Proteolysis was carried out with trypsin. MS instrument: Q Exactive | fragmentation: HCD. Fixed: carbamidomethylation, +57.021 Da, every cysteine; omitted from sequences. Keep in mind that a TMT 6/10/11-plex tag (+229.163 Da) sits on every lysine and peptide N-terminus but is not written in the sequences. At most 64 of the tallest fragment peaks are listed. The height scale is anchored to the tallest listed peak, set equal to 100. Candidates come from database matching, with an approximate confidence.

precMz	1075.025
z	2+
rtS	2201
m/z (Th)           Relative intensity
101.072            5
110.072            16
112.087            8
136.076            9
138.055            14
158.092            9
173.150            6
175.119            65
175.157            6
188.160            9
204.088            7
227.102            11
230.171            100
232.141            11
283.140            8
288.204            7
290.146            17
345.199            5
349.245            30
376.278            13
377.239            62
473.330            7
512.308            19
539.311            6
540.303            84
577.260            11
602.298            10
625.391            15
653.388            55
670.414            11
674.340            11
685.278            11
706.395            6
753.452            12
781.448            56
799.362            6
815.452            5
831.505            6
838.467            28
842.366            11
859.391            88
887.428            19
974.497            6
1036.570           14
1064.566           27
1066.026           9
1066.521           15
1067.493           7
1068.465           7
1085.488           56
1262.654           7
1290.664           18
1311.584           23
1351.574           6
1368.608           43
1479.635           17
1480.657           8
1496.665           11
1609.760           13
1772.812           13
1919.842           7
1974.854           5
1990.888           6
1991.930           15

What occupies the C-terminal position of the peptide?
It is arginine (R).

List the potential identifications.
  FYLQGPEPEPGQGTEDR	99%

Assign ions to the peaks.
- y1 +R, 175.12
- y2 +D, 290.15
- y5 +GTE, 577.26
- y8 +PGQ, 859.39
- y10 +PE, 1085.49
- y12 +PE, 1311.58
- y13 +G, 1368.61
- y14 +Q, 1496.67
- y15 +L, 1609.76
- y16 +Y, 1772.81
- b1 +F, 377.24
- b2 +Y, 540.30
- b3 +L, 653.39
- b4 +Q, 781.45
- b5 +G, 838.47
- b7 +PE, 1064.57
- b9 +PE, 1290.66
- y1-NH3, 158.09
- y8-NH3, 842.37
- y10-NH3, 1068.47
- y13-NH3, 1351.57
- y14-NH3, 1479.64
- a1, 349.25
- a2, 512.31
- a3, 625.39
- a4, 753.45
- a7, 1036.57
- parent-H2O++, 1066.03
- parent-NH3++, 1066.52
- int PE, 227.10
- int QGP, 283.14
- imm. Q, 101.07
- imm. R-NH3, 112.09
- imm. Y, 136.08
- tag ion, 230.17